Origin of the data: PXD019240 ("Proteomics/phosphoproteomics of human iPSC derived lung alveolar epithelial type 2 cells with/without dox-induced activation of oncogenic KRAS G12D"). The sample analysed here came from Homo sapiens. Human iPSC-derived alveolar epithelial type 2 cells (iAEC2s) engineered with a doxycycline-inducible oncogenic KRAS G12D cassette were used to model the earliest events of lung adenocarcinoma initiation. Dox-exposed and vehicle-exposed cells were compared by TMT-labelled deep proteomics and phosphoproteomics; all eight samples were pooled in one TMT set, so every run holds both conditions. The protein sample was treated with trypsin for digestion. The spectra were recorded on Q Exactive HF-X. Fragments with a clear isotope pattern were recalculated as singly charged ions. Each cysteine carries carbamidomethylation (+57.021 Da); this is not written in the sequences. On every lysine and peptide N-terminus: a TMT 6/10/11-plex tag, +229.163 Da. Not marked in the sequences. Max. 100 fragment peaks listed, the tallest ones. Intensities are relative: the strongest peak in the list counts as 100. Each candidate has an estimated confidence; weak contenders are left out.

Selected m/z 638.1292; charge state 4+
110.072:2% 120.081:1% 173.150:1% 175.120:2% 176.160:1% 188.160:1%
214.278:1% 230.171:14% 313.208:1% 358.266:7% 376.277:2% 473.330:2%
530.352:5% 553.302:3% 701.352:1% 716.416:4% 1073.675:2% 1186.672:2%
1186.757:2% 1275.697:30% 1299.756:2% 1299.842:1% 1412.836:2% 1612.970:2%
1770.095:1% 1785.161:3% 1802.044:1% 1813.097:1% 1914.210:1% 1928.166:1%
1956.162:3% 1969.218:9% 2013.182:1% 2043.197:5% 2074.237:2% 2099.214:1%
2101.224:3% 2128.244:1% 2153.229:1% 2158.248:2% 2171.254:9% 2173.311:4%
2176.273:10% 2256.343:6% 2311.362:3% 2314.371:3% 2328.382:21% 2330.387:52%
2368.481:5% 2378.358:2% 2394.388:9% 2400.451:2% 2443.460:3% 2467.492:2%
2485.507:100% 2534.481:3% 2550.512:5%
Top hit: M[Oxidation]VCEQKLLKGEGPK (good)
Modifications: oxidation on M1
Calculated monoisotopic mass: 2548.4892 Da
Precursor error: -0.6 ppm
Share of listed intensity explained: 17%
Bonds covered: 11 of 13
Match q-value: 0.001
Source protein: Cellular retinoic acid-binding protein 2 (CRABP2, P29373)
Protein positions: 94-107
Organism: Homo sapiens
Order taken from the database: Q5-K6, G10-E11
What each peak is:
mz,ion
376.277,y1 +K
473.330,y2 +P
530.352,y3 +G
716.416,y5 +GE
1073.675,y6 +K
1186.757,y7 +L
1299.842,y8 +L
1785.161,y10 +QK
1914.210,y11 +E
2074.237,y12 +C
2173.311,y13 +V
358.266,y1-H2O
701.352,b4-CH4SO
1186.672,b6-CH4SO
1299.756,b7-CH4SO
1412.836,b8-CH4SO
1770.095,b9-CH4SO
1956.162,b11-CH4SO
2013.182,b12-CH4SO
230.171,intact tag